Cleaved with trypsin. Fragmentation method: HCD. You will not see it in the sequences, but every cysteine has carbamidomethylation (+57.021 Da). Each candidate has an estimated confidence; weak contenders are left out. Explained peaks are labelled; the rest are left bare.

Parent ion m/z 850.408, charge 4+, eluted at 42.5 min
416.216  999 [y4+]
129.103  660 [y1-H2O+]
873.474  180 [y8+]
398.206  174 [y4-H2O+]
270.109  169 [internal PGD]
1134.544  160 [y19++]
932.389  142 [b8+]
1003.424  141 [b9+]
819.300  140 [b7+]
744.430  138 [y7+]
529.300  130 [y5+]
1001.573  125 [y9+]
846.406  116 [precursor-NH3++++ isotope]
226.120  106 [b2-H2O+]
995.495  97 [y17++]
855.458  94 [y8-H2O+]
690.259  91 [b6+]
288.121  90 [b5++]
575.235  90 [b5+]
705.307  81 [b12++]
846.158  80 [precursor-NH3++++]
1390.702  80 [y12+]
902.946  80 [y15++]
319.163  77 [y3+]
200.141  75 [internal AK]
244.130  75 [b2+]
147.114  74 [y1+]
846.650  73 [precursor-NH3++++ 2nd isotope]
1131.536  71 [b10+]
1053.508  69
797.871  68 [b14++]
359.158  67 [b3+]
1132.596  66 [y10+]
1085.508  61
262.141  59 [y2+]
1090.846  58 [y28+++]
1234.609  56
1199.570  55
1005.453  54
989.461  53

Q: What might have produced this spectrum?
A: KDDTDDEIAKYDGKWEVEEMKESKLPGDK [99%]